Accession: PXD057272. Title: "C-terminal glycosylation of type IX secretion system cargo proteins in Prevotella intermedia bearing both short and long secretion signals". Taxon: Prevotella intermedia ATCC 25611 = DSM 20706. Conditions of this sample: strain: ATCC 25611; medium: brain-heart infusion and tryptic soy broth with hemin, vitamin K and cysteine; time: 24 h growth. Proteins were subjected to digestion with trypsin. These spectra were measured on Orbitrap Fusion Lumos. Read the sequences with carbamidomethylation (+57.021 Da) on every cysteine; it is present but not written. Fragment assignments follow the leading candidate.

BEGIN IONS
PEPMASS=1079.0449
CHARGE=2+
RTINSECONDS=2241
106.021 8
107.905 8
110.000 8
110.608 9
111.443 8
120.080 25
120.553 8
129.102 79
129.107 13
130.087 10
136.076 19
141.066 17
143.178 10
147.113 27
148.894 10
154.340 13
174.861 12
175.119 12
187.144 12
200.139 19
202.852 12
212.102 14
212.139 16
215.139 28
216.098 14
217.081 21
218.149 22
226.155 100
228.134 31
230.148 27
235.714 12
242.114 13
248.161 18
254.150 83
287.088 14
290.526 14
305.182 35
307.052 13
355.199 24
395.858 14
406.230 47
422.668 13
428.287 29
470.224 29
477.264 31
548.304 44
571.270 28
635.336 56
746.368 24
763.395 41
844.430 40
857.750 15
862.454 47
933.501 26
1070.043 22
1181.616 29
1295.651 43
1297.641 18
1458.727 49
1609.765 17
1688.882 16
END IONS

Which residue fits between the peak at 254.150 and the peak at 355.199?
The difference is 101.049, which corresponds to threonine (T), residue mass 101.048.

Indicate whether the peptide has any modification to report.
Yes, the following: an acetaldehyde adduct on the N-terminus.

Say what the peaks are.
147.113 y1 +K, 248.161 y2 +T, 305.182 y3 +G, 406.230 y4 +T, 477.264 y5 +A, 548.304 y6 +A, 635.336 y7 +S, 763.395 y8 +Q, 933.501 y10 +AV, 1181.616 y12 +TF, 1458.727 y14 +YN, 844.430 y16 2+ +TK, 141.066 b1 +[Delta:H(2)C(2)]-N, 254.150 b2 +L, 355.199 b3 +T, 470.224 b4 +D, 571.270 b5 +T, 129.102 y1-H2O, 130.087 y1-NH3, 230.148 y2-H2O, 746.368 y8-NH3, 226.155 a2, 1070.043 p-H2O 2+, 187.144 int(LT-CO), 200.139 int(VQ-CO), 215.139 int(LT), 216.098 int(NT), 217.081 int(TD), 228.134 int(VQ), 120.080 immonium F, 136.076 immonium Y

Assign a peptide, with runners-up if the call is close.
[Delta:H(2)C(2)]-NLTDTKYNTFAVQSAATGTK - 90%